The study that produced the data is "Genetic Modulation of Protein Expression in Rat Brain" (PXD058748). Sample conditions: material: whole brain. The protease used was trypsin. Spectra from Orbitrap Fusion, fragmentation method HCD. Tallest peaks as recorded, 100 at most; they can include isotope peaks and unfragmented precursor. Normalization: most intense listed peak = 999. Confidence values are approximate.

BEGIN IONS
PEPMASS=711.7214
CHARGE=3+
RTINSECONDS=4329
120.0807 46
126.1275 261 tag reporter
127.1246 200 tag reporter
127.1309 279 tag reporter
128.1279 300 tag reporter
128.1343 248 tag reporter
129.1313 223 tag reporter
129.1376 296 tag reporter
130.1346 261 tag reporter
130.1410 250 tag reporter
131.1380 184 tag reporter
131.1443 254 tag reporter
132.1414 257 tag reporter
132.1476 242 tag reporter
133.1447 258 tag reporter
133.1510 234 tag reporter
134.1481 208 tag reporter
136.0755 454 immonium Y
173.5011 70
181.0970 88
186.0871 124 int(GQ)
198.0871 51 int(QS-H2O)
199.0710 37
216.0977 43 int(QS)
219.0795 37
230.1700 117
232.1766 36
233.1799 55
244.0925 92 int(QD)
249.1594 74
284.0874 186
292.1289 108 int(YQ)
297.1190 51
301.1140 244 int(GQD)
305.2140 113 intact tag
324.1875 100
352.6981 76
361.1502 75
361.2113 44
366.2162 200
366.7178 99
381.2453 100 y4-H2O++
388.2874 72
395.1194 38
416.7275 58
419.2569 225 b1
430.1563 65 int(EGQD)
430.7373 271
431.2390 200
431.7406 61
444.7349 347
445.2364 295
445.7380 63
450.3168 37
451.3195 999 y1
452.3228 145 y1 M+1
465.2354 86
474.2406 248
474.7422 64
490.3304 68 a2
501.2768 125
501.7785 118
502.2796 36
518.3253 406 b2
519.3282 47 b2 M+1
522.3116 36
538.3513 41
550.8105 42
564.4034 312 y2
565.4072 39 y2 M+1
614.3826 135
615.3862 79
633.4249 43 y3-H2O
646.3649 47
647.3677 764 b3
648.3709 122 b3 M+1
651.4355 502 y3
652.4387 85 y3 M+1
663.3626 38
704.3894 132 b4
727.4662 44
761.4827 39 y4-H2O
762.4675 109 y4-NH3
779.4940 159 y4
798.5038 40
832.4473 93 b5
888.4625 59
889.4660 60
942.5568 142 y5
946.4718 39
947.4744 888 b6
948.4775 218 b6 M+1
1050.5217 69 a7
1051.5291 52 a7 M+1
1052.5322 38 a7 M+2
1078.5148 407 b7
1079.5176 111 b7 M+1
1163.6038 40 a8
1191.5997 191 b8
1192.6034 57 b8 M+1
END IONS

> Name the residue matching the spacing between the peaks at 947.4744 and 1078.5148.
The interval measures 131.0404 and matches methionine (M), residue mass 131.0405.

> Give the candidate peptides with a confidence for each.
1) [+304.2071]-NVEGQDMLYQSLK[+304.2071] [0.99]

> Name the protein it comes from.
AP-2 complex subunit beta (Ap2b1, P62944), residues 880 to 892.